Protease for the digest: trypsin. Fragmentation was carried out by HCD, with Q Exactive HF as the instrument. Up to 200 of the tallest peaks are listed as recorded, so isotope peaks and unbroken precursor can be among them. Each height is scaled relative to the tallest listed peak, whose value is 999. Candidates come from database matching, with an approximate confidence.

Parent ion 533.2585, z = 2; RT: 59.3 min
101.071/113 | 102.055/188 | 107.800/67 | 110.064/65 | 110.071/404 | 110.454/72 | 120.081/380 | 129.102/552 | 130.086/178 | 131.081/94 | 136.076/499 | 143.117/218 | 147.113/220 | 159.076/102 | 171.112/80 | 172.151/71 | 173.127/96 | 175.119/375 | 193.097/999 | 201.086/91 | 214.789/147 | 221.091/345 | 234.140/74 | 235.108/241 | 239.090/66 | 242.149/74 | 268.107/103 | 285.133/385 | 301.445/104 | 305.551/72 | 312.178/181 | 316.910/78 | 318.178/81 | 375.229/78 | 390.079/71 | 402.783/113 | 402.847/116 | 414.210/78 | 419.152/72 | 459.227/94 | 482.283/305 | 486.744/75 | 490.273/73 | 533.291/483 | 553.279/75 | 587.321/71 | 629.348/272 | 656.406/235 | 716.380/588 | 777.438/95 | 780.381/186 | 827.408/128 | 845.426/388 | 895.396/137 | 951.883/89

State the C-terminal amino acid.
It is arginine (R).

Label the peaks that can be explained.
[(175.119, "y1 +R"), (312.178, "y2 +H"), (482.283, "y4 +GI"), (629.348, "y5 +F"), (716.380, "y6 +S"), (845.426, "y7 +E"), (221.091, "b2 +GY"), (827.408, "y7-H2O"), (414.210, "y7-H2O++"), (419.152, "b4-H2O"), (193.097, "a2"), (143.117, "int(GI-CO)"), (171.112, "int(GI)"), (235.108, "int(SF)"), (102.055, "immonium E"), (110.071, "immonium H"), (120.081, "immonium F"), (136.076, "immonium Y")]

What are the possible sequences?
GYESFGIHR
Estimated probability: 0.99

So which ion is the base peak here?
That peak, m/z 193.097, is a2: the first 2 residues (GY), charge 1+, minus CO.